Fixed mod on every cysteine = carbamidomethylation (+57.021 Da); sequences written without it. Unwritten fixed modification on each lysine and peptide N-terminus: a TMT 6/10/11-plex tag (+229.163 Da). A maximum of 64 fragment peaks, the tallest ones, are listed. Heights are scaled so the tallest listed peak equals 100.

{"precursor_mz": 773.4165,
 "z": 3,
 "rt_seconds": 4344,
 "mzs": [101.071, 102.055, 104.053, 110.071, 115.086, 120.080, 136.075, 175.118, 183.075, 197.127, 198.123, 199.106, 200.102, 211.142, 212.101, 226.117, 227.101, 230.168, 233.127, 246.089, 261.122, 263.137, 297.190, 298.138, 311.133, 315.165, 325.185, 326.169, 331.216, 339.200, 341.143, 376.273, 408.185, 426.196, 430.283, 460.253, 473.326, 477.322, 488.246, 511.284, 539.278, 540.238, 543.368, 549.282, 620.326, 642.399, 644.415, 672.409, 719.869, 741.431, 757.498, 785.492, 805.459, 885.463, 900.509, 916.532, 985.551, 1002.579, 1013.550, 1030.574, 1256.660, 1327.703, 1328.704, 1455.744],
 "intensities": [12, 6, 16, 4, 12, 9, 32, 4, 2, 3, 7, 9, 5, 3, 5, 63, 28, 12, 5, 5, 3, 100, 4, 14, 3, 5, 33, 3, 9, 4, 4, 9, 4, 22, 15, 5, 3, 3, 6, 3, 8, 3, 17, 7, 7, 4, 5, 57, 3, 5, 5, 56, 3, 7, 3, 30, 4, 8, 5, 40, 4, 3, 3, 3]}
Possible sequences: {"TVLELMNPEAQLPQVYPF": "high"}
Elemental formula: C105[13C]4H169N22[15N]O30S; Monoisotopic mass: 2317.2231 Da; Error: +2.0 ppm; Bond coverage: 11 of 17; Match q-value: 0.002; Protein match: Ras GTPase-activating-like protein IQGAP1 (IQGAP1, P46940); Peptide ends: one end was not made by the enzyme
Explained peaks:
- 101.071: Imm-Q
- 102.055: Imm-E
- 104.053: Imm-M
- 120.080: Imm-F
- 136.075: Imm-Y
- 198.123: internal-PQ-CO
- 199.106: internal-PE-CO
- 200.102: internal-AQ
- 211.142: internal-LP
- 212.101: internal-NP
- 226.117: internal-PQ
- 227.101: internal-PE
- 230.168: whole tag
- 233.127: internal-YP-CO
- 246.089: internal-MN
- 261.122: internal-YP
- 263.137: y_2
- 298.138: internal-PEA
- 325.185: internal-PQV
- 331.216: b_1
- 339.200: internal-QLP
- 341.143: internal-NPE
- 426.196: y_3
- 430.283: b_2
- 488.246: internal-PQVY
- 539.278: internal-PEAQL
- 543.368: b_3
- 644.415: a_4
- 672.409: b_4
- 757.498: a_5
- 785.492: b_5
- 916.532: b_6
- 1002.579: a_7
- 1013.550: b_7-NH3
- 1030.574: b_7
- 1256.660: b_9
- 1327.703: b_10
- 1328.704: b_10 isotope

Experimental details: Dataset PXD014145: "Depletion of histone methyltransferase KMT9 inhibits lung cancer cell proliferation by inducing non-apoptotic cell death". The biological source of the sample is Homo sapiens. Sample conditions: strain: A549; material: cells; time: 3 days after transfection; medium: DMEM with 10% fetal calf serum; mixed conditions: siControl and siKMT9alpha knock-down, 4 replicates each. Protein cleavage by trypsin. MS2 spectra: HCD, acquired on Q Exactive.